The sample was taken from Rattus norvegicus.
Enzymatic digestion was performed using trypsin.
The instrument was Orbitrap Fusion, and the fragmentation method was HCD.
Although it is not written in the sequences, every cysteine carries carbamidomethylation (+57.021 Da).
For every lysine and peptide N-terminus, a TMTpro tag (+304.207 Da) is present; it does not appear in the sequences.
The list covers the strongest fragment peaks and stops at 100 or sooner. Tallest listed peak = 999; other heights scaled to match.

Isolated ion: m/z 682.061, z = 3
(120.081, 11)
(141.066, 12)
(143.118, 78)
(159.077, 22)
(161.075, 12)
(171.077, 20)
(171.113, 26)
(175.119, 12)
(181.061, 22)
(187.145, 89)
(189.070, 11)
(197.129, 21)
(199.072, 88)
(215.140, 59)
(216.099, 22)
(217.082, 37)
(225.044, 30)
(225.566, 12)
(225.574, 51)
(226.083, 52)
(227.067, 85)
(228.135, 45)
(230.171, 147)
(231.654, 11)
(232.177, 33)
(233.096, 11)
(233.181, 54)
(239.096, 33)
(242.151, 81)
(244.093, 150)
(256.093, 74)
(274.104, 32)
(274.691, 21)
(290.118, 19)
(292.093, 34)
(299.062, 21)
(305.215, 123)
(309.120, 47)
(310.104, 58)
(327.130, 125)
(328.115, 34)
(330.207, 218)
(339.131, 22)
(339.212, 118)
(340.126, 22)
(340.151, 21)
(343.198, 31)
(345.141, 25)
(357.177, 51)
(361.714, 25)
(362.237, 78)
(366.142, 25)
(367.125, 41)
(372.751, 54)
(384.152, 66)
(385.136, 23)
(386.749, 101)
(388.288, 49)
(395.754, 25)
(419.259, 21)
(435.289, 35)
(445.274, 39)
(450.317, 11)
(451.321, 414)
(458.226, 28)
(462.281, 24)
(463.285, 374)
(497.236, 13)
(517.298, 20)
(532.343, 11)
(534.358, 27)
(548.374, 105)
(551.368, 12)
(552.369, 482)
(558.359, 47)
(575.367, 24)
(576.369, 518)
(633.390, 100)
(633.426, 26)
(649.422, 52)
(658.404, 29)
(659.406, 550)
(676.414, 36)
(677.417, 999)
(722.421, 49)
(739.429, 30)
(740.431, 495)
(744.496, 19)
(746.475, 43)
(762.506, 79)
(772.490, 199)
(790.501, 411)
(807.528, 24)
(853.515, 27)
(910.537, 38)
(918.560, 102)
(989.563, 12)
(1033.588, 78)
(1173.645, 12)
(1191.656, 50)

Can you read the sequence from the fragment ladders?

The neutral mass is 2043.161 Da for the 3+ precursor at m/z 682.061.

Take water plus a proton (19.018) as the start and read the y series from the C-terminus:
y1 451.321: +432.303 = K(+304.21)
y2 552.369: +101.048 = T
y4 740.431: +188.062 = a gap (could be G + M, or S + T, in either order)
y5 853.515: +113.084 = L/I
y6 910.537: +57.022 = G
The whole peptide (MH+) lies 1133.63 above the last y ion, matching a gap (residues unknown)

b series, read from the N-terminus, beginning at a proton (1.007):
b1 362.237: +361.230 = G with the terminal +304.21
b2 463.285: +101.048 = T
b3 576.369: +113.084 = L/I
b4 677.417: +101.048 = T
b5 790.501: +113.084 = L/I
b6 918.560: +128.059 = Q
b7 1033.588: +115.028 = D
b9 1191.656: +158.068 = a gap (could be A + S, or G + T, in either order)

The complement of y 910.537 lies 101.05 from b 1033.588: T

So far the sequence reads GTLTLQDTGL[gap 188.062]TK, with masses in place of the unread parts. L is written for L/I.

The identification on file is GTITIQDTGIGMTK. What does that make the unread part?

188.062 = GM (calculated 188.062)
Its calculated mass is 2043.153 Da, and the precursor gives 2043.161.

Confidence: 99%
Peak annotations:
- y1 +K, 451.321
- y2 +T, 552.369
- y4 +GM, 740.431
- y5 +I, 853.515
- y6 +G, 910.537
- b1 +G, 362.237
- b2 +T, 463.285
- b3 +I, 576.369
- b4 +T, 677.417
- b5 +I, 790.501
- b6 +Q, 918.560
- b7 +D, 1033.588
- b9 +TG, 1191.656
- y2-H2O, 534.358
- y4-H2O, 722.421
- y4-H2O 2+, 361.714
- b2-H2O, 445.274
- b3-H2O, 558.359
- b4-H2O, 659.406
- b5-H2O, 772.490
- b9-H2O, 1173.645
- a2, 435.289
- a3, 548.374
- a4, 649.422
- a5, 762.506
- internal-TG-H2O, 141.066
- internal-GI-CO, 143.118
- internal-TG, 159.077
- internal-GM-CO, 161.075
- internal-GI, 171.113
- internal-TI-CO, 187.145
- internal-GM, 189.070
- internal-TI-H2O, 197.129
- internal-DT-H2O, 199.072
- internal-TI, 215.140
- internal-QD-CO, 216.099
- internal-DT, 217.082
- internal-GIG, 228.135
- internal-MT, 233.096
- internal-IQ, 242.151
- internal-QD, 244.093
- internal-DTG-H2O, 256.093
- internal-DTG, 274.104
- internal-GMT, 290.118
- internal-QDT-H2O, 327.130
- internal-TIQ, 343.198
- internal-QDT, 345.141
- internal-IQD, 357.177
- internal-TIQD, 458.226
- whole tag, 305.215